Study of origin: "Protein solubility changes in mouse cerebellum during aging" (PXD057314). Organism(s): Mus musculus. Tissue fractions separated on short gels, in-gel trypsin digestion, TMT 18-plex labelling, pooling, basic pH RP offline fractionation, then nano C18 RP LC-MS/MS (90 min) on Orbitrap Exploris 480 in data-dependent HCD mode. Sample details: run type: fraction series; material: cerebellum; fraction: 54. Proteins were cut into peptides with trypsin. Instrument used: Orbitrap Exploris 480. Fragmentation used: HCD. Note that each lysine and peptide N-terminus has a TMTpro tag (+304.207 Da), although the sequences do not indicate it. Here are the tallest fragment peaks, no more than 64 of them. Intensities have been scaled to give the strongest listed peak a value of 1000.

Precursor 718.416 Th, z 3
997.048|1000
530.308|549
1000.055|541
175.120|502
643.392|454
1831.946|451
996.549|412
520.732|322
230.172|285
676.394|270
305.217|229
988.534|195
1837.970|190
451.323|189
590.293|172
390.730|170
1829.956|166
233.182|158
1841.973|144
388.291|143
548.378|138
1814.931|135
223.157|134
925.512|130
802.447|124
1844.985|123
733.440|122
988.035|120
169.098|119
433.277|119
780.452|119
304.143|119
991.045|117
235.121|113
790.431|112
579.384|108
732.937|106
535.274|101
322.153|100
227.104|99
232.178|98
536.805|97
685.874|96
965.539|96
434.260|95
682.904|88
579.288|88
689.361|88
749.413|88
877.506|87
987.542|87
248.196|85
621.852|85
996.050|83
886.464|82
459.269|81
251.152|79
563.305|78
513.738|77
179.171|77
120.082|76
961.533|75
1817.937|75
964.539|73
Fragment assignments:
y1: 175.12
tag ion: 305.22
b1: 434.26
b2: 563.31
y5: 590.29
b3: 676.39
y6: 689.36
b7(2+): 732.94
b7(2+) M+1: 733.44
b4: 790.43
y7: 802.45
Best candidate: EELNKELVQASER
How sure: 99%
Runners-up: n/a
Mods: only the fixed ones; Formula: C80[13C]14H159N21[15N]4O31; Matched intensity: 17%; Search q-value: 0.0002; Protein's organism: Mus musculus